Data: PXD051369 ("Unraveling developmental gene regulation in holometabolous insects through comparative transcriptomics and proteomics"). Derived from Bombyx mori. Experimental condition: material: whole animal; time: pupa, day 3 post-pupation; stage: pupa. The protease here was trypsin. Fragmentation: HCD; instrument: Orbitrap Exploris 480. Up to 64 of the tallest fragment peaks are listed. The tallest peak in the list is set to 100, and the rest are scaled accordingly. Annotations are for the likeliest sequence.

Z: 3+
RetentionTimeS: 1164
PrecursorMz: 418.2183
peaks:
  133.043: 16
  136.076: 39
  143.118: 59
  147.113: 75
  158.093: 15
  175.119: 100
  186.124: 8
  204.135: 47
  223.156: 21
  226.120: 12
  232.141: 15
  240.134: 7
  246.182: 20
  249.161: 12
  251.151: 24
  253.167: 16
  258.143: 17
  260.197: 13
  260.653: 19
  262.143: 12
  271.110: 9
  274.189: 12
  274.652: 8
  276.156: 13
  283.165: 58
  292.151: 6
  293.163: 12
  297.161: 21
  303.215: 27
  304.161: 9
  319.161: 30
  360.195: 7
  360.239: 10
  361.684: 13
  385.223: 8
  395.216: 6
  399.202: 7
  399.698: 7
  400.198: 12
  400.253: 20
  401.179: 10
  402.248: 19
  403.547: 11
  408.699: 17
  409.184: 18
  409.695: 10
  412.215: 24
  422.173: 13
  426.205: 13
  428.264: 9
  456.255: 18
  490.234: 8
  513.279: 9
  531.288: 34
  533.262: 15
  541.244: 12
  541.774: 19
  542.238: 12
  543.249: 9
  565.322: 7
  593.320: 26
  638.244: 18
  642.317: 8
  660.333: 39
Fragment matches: y1 (175.119), a1 (143.118), y5 (660.333), y4 (531.288), b4 (593.320), precursor-H2O+++ (412.215), b4++ (297.161), y3 (402.248), y8++ (541.774), b3 (456.255), y1-NH3 (158.093), y8-NH3++ (533.262), b5++ (361.684), b6++ (426.205), y2 (274.189), a3 (428.264), y4-H2O (513.279), y5-H2O (642.317), b7++ (490.234), y3-NH3 (385.223), a4 (565.322), y6++ (399.202)
Putative peptide: (+57.02)-LREHEEQVR
Confidence in the match: 0.65
Lower-ranked matches: LRE(+57.02)HEEQVR (prob. 0.15); LREH(+57.02)EEQVR (prob. 0.05); something else (prob. 0.15)
These differ only in where the modification sits.
From protein: Stathmin (692907, A0A8R2C7C4)
Species: Bombyx mori
Measured neutral mass: 1251.633 Da